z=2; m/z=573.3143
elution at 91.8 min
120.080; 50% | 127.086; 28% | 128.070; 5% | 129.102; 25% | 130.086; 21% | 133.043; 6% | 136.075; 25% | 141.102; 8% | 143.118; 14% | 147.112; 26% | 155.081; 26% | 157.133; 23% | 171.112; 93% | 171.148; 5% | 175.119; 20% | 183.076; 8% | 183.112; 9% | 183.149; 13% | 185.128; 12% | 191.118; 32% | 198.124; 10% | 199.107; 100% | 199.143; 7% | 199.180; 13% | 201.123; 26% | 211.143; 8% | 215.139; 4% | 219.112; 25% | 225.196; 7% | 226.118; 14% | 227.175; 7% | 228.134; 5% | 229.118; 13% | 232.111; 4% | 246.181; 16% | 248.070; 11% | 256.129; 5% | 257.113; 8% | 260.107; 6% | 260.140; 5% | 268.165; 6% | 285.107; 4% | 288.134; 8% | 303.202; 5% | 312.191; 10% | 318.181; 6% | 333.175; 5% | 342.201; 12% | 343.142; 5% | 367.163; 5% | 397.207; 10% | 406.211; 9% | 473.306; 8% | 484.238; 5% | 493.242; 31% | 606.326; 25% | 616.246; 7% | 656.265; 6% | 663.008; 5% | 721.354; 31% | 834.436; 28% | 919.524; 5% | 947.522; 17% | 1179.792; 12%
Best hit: [Delta:H(2)C(2)]-TALLDISC[Carbamidomethyl]VK (prob. 0.85)
Modified residues: an acetaldehyde adduct on the N-terminus and carbamidomethylation on C8
Share of listed intensity explained: 57%
Bonds covered: 9 of 9
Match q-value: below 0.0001
Observed mass: 1144.614 Da
Order taken from the database: none
Peak assignments:
b2: 199.107
a2: 171.112
y4: 493.242
y6: 721.354
y7: 834.436
int. IS: 201.123
y1: 147.112
y5: 606.326
y1-H2O: 129.102
int. AL-CO: 157.133
y1-NH3: 130.086
y8: 947.522
y2: 246.181
int. LD: 229.118
int. LL-CO: 199.180
int. LLD: 342.201
int. AL: 185.128
int. SC[Carbamidomethyl]: 248.070
b3: 312.191
y3: 406.211
int. IS-H2O: 183.112
int. LL: 227.175
C(cam) immonium: 133.043
int. C[Carbamidomethyl]V: 260.107
b1: 128.070
int. C[Carbamidomethyl]V-CO: 232.111

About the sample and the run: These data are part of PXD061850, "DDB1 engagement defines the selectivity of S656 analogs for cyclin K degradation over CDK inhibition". This one is from Homo sapiens. The study characterises S656, a molecular glue degrader that drives CRL4-dependent degradation of cyclin K, found in a phenotypic screen of primary acute myeloid leukemia specimens. Whole-proteome mass spectrometry compared OCI-AML5 cells treated for 5 hours with 8 µM S656 or DMSO vehicle in biological triplicate. Proteins were cut into peptides with trypsin. Note that the data were acquired on Q Exactive HF with HCD fragmentation.